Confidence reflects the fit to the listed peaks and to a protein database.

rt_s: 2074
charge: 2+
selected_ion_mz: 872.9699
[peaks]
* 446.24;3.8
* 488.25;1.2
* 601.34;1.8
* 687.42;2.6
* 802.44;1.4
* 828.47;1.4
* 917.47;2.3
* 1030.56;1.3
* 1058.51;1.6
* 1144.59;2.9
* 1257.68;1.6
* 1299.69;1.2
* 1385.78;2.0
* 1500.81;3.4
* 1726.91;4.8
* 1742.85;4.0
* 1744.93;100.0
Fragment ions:
p 1744.93
y4 446.24
y13 1500.81
y10 1144.59
y6 687.42
y8 917.47
y12 1385.78
b5 601.34
b9 1058.51
y11 1257.68
y7 802.44
b7 828.47
y9 1030.56
b4 488.25
b11 1299.69
Candidates, best first:
#1 MIDKLNIDDIKPSSR 0.99
PTMs: none | Precursor mass error: +3.6 ppm | Cleavages seen: 9 of 14 | Protein match: Probable ATP-binding protein YbiT (D1631_01175, A0A3M7LGC0) | Protein's organism: Chryseobacterium nematophagum

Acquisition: The biological material was derived from Chryseobacterium nematophagum. Conditions of this sample: material: culture supernatant (secreted proteins); time: overnight culture; extract: TCA precipitation. The enzyme used for digestion was trypsin. Measured on timsTOF HT.